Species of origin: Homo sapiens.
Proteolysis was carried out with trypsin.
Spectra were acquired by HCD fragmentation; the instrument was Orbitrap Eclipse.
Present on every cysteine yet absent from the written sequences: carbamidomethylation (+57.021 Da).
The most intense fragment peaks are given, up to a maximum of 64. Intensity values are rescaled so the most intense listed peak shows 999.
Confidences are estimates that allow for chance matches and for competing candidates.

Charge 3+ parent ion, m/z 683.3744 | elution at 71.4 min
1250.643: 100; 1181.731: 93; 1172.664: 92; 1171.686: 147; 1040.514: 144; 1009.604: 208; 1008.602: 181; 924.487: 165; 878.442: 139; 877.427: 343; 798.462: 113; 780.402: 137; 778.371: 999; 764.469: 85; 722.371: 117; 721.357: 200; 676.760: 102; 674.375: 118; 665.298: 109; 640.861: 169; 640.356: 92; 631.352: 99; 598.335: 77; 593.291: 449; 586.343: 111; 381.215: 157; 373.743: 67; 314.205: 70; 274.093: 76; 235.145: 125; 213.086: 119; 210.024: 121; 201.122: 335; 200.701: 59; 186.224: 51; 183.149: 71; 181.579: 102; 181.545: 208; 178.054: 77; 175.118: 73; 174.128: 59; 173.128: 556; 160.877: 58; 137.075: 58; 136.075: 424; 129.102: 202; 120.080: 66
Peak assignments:
  381.215 y3 +FSK
  593.291 y5 +PD
  721.357 y7 +GA
  778.371 y8 +G
  877.427 y9 +V
  1040.514 y10 +Y
  1250.643 y12 +PL
  924.487 y17++
  201.122 b2 +TV
  314.205 b3 +L
  798.462 b7
  1008.602 b9 +PL
  1171.686 b10 +Y
  586.343 b10++
  129.102 y1-H2O
  173.128 a2
  213.086 internal PD
  120.080 imm F
  136.075 imm Y
  1009.604 b9 isotope
Putative IDs:
- TVLNLKEPLYVGGAPDFSK 0.99
Formula: C95H150N22O28; Mass error: +1.2 ppm; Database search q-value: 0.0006; Taxon: Homo sapiens; Observed mass: 2047.101 Da; Stretches of unproven order: T1-V2, N4-E7, P8-L9, G13-A14, P15-D16, F17-K19